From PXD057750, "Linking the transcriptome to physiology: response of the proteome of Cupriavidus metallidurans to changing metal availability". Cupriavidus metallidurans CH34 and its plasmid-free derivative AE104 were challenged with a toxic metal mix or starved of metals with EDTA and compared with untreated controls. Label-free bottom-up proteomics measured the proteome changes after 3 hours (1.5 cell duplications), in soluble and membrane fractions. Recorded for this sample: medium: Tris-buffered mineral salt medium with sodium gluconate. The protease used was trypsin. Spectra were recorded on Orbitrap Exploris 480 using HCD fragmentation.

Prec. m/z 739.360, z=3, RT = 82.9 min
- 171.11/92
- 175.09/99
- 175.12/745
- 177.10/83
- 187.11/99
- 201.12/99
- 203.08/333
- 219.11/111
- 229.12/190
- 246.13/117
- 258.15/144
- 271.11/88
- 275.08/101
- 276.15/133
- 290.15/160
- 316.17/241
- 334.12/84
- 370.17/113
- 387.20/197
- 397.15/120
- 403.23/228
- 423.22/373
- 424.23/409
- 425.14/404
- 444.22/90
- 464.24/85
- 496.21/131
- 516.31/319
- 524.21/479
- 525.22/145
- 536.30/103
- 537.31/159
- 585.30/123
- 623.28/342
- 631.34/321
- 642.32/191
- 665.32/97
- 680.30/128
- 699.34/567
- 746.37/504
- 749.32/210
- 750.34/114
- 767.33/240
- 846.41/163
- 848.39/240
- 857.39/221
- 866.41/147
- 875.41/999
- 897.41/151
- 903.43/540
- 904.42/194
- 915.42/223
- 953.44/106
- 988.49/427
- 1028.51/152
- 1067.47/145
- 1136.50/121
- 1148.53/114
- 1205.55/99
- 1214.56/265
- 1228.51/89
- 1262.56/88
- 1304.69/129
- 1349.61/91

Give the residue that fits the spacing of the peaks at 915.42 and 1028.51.
With a residue mass of 113.08, leucine or isoleucine (L/I) matches the gap of 113.09.

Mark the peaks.
y1 at 175.12, y7 at 699.34, y9 at 903.43, b11 at 1214.56, b8 at 915.42, y3 at 387.20, y6 at 642.32, b2 at 229.12, y8 at 846.41, y2 at 290.15, b9 at 1028.51, b8-H2O at 897.41, y5 at 585.30, y3-NH3 at 370.17, a2 at 201.12, b6 at 665.32

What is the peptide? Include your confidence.
VEVAHESYIADVGFGGPTPDR - 0.99
Probable second peptide in the scan: DDGHVVGSVSGGC(+57.02)IEDDIIDR (3+), giving y3 at 403.23, b4 at 425.14, y4 at 516.31, b5 at 524.21, b6 at 623.28, y5 at 631.34, b7 at 680.30, y6 at 746.37, b8 at 767.33, y7 at 875.41, b10 at 953.44, y8 at 988.49, b12 at 1067.47, y9 at 1148.53, y10 at 1205.55, y12 at 1349.61